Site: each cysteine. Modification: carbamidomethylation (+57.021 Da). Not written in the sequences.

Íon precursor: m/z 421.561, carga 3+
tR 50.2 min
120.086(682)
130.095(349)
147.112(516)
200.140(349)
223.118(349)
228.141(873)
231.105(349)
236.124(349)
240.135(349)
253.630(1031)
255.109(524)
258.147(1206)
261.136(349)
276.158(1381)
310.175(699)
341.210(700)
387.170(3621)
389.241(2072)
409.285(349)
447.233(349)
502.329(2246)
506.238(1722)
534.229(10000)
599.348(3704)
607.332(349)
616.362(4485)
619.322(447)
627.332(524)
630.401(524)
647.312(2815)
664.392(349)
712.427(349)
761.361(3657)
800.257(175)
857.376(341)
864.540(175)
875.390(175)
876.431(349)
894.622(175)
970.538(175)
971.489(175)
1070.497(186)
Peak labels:
m/z 147.11: y1
m/z 255.11: b2-NH3
m/z 258.15: y2-H2O
m/z 276.16: y2
m/z 387.17: b3
m/z 389.24: y3
m/z 502.33: y4
m/z 506.24: a4
m/z 534.23: b4
m/z 599.35: y5-NH3
m/z 616.36: y5
m/z 619.32: a5
m/z 647.31: b5
m/z 712.43: y6-NH3
m/z 761.36: b6
Possible identities:
1. DRDFLNLLEK, 99%
Modified residues: none
Matched intensity: 78%
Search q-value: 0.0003
Measured neutral mass: 1261.661 Da
Order not shown by the fragments: D1-D3

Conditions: The digest was prepared with trypsin.